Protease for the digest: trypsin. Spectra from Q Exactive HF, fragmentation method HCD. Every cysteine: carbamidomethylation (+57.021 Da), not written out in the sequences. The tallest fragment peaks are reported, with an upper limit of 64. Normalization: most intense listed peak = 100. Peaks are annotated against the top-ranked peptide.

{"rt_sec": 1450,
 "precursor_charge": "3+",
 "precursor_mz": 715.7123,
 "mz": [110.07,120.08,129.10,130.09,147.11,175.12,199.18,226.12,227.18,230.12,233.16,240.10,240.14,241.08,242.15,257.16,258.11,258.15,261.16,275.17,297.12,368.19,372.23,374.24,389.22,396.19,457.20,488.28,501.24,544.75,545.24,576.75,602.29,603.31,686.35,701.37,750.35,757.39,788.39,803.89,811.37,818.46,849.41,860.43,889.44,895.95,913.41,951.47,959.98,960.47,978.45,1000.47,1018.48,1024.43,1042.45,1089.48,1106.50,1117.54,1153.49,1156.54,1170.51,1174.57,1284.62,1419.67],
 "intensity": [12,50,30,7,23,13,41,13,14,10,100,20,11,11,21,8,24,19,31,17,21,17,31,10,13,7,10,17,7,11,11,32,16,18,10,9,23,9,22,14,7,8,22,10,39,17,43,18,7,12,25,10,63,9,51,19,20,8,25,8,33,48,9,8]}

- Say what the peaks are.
  147.11 = y1 +K | 275.17 = y2 +Q | 372.23 = y3 +P | 757.39 = y6 +QEQ | 1284.62 = y10 | 803.89 = y13^2 +GQH | 860.43 = y14^2 +L | 895.95 = y15^2 +A | 959.98 = y16^2 +Q | 227.18 = b2 +LL | 129.10 = y1-H2O | 130.09 = y1-NH3 | 257.16 = y2-H2O | 258.15 = y2-NH3 | 951.47 = y16-NH3^2 | 686.35 = b12-NH3^2 | 199.18 = a2 | 110.07 = Imm-H

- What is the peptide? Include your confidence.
  LLQALGQHYNHLQEQPQK
Certainty: secure
Alternative assignments: none close
Likely also present: FLQEYM[+15.9949]DNVQK, charge 2, m/z 715.83; its peaks: 261.16 = b2 | 374.24 = y3 | 389.22 = b3 | 488.28 = y4 | 603.31 = y5 | 913.41 = y7 | 1042.45 = y8 | 1170.51 = y9